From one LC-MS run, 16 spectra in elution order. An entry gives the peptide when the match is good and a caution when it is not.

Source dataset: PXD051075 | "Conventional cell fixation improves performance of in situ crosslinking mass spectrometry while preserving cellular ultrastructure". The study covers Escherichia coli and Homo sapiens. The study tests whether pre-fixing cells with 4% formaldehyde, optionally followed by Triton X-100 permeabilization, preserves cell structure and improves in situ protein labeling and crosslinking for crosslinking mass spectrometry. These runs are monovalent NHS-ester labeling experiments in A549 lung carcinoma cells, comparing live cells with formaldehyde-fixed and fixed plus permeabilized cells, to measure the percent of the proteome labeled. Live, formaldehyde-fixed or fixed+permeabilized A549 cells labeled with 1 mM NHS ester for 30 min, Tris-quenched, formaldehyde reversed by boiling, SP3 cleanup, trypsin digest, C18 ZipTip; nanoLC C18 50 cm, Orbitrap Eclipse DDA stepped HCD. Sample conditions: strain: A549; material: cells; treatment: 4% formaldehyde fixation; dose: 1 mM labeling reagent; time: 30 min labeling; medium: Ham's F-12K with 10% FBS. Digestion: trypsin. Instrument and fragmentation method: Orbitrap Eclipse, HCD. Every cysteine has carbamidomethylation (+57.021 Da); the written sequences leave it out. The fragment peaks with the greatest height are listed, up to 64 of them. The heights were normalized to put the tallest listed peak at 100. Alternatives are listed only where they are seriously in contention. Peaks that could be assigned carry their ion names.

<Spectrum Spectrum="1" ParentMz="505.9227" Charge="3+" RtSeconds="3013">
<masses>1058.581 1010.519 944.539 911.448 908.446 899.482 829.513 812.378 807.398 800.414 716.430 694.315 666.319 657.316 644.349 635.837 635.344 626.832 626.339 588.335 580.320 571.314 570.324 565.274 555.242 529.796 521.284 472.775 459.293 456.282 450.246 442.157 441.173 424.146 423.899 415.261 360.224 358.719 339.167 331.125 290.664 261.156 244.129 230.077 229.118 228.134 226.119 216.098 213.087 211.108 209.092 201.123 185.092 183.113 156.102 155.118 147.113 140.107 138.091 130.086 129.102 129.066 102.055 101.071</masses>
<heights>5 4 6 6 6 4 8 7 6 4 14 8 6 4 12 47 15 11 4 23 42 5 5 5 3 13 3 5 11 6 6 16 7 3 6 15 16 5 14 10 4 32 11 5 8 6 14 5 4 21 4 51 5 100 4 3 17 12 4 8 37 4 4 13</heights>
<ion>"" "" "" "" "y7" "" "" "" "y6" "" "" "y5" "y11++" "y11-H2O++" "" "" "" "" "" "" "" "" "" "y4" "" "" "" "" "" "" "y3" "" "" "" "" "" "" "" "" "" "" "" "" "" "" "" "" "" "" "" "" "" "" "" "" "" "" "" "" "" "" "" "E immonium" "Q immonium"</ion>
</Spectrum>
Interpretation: K(+56.03)GQTHTLEDFQR (0.35)

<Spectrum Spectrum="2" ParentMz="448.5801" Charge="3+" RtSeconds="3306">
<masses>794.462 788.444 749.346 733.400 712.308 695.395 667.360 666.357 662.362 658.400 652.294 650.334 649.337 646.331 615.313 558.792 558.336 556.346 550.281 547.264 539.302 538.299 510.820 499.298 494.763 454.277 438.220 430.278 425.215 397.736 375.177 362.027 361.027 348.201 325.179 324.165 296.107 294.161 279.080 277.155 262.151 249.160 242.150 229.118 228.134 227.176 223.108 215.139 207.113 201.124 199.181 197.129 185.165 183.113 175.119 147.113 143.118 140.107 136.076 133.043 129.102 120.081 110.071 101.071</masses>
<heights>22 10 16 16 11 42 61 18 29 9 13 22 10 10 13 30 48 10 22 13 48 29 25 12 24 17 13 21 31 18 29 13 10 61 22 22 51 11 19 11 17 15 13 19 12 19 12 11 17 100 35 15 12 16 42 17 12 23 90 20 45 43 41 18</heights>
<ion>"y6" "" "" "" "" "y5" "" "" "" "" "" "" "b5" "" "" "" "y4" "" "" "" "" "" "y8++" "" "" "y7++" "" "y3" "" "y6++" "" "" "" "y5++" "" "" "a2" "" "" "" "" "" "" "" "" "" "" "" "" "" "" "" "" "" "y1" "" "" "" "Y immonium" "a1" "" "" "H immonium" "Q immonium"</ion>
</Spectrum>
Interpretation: CYLLVHQAK(+56.03)R (0.90)
Species: Homo sapiens

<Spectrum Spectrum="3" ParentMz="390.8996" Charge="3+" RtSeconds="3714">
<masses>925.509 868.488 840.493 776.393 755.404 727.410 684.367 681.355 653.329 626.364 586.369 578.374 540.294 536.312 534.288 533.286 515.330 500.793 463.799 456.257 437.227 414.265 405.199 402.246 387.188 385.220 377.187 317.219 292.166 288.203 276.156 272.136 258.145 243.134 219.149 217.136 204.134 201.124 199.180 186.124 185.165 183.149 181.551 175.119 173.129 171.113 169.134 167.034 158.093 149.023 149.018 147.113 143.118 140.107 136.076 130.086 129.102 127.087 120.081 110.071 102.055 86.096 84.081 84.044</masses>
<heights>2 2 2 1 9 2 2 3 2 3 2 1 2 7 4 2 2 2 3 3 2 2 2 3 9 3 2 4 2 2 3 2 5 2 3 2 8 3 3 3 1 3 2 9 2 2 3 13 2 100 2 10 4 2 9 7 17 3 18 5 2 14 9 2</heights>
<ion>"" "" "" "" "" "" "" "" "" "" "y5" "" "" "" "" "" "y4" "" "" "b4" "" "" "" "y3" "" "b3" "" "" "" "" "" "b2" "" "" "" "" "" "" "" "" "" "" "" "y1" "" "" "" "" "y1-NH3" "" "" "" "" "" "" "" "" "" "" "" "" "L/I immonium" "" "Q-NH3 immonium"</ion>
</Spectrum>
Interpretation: RDLAQALINR isolated at M+1 (0.80)

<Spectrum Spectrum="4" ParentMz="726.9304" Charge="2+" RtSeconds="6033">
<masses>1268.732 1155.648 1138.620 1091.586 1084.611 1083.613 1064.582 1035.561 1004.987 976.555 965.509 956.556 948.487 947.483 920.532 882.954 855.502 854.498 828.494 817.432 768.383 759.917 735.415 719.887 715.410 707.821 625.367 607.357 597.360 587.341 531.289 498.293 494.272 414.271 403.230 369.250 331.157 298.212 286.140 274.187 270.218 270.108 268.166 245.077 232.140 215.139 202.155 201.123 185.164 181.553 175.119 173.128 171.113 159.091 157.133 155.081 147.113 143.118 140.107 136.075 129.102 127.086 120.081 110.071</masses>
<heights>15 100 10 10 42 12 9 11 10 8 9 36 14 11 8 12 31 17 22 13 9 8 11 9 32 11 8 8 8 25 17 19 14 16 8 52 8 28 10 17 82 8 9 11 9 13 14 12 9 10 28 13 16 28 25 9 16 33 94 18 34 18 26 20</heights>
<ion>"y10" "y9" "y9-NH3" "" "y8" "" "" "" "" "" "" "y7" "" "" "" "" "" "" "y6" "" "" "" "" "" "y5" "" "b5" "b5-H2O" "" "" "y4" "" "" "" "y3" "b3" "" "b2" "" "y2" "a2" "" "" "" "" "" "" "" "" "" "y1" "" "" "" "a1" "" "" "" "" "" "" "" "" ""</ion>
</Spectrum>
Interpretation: K(+56.03)LAQQIK(+56.03)QEVR (0.90)
Species: Homo sapiens

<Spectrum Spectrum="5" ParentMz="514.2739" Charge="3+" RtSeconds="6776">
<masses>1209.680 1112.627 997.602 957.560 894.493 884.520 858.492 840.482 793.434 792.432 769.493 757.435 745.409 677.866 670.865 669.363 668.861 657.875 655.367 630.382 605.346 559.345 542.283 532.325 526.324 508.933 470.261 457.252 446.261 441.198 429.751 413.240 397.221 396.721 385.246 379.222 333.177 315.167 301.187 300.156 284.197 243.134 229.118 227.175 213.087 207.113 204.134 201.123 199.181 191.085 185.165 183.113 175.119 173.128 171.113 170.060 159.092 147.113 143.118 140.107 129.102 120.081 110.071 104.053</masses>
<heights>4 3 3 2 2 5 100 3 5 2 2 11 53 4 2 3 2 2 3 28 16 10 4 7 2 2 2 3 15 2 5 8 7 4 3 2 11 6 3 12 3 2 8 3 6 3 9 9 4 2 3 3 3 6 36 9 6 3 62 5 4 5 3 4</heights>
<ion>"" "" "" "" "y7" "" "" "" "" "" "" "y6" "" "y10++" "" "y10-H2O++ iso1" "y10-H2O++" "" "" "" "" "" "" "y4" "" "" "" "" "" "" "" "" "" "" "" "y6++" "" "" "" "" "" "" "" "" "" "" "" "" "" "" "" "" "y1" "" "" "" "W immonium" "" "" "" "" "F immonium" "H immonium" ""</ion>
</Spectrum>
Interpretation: WEFK(+56.03)HPQPFLR (0.35)

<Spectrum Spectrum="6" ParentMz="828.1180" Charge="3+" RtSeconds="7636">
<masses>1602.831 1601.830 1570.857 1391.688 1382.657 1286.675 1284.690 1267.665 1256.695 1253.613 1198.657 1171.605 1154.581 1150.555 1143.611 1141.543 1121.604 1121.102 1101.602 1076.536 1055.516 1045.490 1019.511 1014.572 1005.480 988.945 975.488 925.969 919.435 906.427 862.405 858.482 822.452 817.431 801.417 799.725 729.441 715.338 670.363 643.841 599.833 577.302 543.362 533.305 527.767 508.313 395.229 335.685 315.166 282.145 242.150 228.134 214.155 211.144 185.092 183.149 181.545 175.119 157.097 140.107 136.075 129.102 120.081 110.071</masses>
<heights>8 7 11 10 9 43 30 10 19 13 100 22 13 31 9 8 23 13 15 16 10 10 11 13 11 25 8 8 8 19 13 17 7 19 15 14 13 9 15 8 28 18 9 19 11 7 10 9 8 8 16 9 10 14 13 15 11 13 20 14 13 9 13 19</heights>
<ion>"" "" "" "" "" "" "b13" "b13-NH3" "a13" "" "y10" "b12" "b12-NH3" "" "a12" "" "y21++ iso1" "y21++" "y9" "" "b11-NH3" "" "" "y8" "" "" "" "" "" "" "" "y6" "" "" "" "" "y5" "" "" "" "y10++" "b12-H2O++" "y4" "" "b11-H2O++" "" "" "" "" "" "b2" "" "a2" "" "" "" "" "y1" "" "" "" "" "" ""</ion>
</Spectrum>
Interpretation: QLSSSGRPTASVIPSGVEWIK(+56.03)AR (0.40)

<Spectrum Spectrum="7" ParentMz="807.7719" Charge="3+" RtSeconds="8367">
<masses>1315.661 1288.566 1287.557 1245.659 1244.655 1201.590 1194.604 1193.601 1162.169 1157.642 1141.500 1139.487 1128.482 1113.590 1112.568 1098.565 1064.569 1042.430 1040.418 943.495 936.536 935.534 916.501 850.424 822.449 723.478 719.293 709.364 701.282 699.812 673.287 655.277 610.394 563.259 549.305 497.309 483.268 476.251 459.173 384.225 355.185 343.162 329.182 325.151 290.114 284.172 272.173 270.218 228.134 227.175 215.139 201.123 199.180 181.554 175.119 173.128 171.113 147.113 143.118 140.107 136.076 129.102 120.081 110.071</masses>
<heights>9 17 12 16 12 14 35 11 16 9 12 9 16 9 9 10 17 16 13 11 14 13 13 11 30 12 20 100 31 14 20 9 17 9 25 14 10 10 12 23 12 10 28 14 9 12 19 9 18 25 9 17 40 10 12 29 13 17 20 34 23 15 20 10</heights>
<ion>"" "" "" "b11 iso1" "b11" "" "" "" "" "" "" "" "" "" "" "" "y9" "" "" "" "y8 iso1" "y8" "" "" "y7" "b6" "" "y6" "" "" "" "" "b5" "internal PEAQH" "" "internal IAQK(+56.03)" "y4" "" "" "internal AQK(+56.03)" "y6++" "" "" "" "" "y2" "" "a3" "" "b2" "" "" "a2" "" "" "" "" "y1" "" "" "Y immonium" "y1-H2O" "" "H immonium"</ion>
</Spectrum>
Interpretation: IIAQK(+56.03)IYGADDIELLPEAQHK (0.85)
Species: Homo sapiens

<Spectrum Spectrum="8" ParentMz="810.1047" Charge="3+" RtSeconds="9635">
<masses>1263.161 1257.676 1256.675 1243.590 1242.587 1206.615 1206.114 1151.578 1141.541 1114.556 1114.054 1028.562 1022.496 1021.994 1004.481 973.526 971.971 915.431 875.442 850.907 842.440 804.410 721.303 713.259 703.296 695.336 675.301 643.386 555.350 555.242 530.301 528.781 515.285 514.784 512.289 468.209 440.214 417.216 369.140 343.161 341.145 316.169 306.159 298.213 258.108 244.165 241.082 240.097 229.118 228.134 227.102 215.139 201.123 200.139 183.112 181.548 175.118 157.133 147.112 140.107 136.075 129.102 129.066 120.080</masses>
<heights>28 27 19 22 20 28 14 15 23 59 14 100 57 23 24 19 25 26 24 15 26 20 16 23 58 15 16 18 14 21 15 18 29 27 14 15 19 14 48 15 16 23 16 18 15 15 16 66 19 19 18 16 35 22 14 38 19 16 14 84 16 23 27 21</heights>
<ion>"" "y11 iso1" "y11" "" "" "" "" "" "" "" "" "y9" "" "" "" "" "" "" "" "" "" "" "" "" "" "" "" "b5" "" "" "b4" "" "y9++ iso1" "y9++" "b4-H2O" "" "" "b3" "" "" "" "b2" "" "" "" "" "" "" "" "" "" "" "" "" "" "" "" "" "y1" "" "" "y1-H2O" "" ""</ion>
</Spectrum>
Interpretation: MK(+56.03)TILSNQTVDIPENVDITLK (0.40)

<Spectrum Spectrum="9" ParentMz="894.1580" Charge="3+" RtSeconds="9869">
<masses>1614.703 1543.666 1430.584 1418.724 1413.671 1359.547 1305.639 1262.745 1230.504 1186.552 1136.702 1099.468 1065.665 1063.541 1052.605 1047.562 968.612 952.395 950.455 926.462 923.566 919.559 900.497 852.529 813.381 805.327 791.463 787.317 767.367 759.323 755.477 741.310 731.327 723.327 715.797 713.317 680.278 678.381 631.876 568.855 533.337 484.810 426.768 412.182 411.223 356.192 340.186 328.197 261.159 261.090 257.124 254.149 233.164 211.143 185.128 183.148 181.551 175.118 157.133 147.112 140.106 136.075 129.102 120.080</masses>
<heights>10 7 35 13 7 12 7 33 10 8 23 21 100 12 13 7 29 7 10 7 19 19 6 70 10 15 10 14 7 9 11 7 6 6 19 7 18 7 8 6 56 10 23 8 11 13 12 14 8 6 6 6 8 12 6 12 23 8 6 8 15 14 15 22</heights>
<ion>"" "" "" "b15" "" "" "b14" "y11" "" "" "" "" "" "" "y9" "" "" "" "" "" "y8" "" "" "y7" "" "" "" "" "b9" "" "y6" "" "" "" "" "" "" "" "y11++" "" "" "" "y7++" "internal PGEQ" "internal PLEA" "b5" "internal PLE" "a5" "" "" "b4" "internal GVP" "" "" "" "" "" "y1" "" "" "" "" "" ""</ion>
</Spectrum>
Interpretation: AGAGVPGEQPVDLNLPLEAPPISK(+56.03)VR (0.40)

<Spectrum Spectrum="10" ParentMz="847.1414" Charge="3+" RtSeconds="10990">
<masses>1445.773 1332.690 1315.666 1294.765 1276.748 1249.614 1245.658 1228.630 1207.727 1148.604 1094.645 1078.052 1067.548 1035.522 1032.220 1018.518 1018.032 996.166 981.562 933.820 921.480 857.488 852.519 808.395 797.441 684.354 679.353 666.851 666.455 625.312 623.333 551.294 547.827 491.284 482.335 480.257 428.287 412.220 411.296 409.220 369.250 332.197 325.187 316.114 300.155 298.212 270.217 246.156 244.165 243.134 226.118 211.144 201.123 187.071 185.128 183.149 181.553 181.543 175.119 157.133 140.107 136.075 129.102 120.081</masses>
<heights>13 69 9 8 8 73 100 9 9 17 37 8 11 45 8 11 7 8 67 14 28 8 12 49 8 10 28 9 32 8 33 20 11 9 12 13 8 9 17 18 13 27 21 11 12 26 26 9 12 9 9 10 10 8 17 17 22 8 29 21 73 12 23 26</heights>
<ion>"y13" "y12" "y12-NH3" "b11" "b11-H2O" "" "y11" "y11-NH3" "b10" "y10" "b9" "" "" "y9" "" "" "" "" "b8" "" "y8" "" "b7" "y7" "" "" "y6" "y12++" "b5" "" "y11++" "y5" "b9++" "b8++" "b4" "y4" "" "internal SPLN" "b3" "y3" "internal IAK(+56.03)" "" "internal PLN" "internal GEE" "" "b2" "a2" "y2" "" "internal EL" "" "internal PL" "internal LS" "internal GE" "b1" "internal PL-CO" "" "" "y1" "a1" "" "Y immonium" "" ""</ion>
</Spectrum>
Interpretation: (+56.03)-KIIAK(+56.03)GEELLSPLNLEQAAYAR (0.65); K(+56.03)IIAK(+56.03)GEELLSPLNLEQAAYAR (0.20)
Same sequence; the site is what is uncertain.
Species: Homo sapiens

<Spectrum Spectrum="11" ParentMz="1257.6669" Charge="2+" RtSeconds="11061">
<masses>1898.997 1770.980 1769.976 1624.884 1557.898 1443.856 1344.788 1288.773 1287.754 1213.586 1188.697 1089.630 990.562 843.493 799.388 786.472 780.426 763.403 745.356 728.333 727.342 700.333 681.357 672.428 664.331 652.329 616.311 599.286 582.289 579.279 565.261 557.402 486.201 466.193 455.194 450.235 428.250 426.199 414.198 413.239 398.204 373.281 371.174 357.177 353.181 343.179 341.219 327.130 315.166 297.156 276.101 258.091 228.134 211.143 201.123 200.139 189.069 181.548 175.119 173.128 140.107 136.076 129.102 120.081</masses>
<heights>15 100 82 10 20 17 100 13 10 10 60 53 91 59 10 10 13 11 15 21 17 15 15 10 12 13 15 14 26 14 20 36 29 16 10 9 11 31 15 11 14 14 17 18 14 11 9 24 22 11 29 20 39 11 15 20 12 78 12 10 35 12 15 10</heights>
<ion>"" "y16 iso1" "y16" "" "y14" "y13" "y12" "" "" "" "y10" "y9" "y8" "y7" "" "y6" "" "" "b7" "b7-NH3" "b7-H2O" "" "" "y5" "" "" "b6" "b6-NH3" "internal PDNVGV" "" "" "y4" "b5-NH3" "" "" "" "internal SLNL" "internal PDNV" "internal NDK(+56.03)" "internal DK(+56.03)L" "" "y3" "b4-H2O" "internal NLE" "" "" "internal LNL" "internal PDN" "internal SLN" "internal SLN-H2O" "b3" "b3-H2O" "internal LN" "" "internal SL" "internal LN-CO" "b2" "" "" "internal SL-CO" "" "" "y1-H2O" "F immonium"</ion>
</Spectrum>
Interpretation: GMSLNLEPDNVGVVVFGNDK(+56.03)LIK (0.90)
Species: Homo sapiens

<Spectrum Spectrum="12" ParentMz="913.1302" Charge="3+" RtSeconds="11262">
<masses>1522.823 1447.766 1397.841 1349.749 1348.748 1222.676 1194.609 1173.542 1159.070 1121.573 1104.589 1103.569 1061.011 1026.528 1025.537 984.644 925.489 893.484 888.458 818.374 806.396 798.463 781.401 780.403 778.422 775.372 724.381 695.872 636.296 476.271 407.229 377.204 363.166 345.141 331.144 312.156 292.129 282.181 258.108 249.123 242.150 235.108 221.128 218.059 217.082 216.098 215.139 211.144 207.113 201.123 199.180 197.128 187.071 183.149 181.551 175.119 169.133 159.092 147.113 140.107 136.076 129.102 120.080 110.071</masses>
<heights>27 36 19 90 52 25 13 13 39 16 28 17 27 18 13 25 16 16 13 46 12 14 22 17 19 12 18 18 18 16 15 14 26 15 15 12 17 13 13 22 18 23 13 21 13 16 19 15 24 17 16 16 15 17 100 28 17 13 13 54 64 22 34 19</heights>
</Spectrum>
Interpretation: no confident match

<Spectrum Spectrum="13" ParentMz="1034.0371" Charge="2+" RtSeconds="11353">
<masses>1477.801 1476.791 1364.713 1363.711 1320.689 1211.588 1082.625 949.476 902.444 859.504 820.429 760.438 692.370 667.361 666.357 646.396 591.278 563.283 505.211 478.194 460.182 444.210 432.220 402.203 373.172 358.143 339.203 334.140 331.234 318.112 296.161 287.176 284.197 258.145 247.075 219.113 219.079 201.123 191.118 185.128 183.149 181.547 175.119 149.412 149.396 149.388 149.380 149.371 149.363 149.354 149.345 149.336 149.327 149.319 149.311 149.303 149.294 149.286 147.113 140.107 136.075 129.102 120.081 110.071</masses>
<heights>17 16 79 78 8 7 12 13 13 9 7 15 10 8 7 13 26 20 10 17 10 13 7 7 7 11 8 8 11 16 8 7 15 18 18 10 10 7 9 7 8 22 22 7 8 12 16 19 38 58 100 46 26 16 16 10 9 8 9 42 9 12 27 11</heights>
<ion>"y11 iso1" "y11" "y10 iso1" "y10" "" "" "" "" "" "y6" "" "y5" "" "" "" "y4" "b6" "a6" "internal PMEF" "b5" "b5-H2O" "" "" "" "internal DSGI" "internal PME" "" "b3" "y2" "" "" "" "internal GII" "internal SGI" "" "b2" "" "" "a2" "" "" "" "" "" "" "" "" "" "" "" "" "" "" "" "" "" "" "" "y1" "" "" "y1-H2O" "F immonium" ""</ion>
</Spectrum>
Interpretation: AFDSGIIPMEFVNK(+56.03)MK(+56.03)K (0.90)
Species: Homo sapiens

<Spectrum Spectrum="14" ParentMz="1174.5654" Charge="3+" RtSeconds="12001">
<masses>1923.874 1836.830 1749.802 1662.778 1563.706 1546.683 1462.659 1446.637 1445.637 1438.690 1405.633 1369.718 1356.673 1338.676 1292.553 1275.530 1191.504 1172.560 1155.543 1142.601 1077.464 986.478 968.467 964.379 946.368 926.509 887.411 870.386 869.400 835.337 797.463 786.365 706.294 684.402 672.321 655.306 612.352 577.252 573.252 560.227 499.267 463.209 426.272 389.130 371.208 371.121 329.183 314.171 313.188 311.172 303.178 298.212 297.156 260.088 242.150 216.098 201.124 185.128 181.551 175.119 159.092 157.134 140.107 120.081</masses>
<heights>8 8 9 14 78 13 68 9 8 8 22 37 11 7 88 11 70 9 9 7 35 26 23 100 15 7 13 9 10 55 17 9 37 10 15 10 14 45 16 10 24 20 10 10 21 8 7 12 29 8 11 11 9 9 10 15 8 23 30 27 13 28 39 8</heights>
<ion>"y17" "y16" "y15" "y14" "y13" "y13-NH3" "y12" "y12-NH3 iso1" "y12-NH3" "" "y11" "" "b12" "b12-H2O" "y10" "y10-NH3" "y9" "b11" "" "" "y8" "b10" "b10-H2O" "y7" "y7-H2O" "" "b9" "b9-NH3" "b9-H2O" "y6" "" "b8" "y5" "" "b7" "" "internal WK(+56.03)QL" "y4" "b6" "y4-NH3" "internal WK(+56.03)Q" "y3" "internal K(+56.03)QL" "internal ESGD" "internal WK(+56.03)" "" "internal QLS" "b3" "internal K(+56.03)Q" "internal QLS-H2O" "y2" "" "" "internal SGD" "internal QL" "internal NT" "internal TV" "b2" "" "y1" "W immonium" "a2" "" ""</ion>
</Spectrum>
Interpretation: ALESGDVNTVWK(+56.03)QLSSSVTGLTNIEEENCQR isolated at M+1 (0.90)
Species: Homo sapiens

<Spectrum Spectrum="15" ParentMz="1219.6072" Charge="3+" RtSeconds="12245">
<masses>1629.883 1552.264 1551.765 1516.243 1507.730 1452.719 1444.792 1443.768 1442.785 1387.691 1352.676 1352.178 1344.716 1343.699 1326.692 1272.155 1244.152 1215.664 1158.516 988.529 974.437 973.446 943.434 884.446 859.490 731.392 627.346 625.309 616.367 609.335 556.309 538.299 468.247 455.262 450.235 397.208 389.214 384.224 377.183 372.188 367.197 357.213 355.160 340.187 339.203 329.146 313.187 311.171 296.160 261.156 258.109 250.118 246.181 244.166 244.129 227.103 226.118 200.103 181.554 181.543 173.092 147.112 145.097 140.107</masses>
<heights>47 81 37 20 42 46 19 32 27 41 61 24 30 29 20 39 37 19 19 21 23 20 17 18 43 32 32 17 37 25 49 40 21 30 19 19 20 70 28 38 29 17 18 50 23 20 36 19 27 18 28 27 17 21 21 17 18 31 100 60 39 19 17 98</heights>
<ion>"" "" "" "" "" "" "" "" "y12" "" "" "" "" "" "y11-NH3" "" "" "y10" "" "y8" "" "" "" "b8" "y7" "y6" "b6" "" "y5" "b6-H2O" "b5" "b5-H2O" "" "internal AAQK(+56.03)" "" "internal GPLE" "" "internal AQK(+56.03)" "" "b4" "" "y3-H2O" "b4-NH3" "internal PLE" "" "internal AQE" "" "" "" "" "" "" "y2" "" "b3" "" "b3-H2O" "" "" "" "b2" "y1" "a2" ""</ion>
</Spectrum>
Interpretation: TAAQK(+56.03)AQEACGPLEMDSALSVVQNLEKDLQEVK (0.40)

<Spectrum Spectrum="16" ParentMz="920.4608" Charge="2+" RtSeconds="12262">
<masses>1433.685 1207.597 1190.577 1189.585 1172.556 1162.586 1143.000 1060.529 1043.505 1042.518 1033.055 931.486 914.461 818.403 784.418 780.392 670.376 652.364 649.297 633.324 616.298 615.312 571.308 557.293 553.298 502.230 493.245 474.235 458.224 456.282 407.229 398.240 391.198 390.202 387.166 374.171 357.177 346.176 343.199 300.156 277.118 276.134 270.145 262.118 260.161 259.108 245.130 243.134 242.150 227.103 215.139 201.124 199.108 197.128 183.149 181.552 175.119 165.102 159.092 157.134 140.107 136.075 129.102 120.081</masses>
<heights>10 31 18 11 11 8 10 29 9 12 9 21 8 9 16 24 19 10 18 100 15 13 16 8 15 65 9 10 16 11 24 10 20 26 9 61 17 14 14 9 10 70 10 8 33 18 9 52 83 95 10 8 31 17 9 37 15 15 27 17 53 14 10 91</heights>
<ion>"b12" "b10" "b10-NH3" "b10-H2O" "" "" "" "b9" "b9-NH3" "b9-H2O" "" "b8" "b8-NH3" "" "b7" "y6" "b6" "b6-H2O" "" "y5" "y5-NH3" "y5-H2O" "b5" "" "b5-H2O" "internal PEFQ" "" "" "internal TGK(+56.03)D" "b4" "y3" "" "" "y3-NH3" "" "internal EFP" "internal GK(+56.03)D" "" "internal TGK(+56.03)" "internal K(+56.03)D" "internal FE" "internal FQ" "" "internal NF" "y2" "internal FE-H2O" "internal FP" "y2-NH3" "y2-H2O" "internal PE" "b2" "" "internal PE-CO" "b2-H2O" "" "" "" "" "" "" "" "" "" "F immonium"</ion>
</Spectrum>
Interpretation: LTGK(+56.03)DVNFEFPEFQL (0.90)
Species: Homo sapiens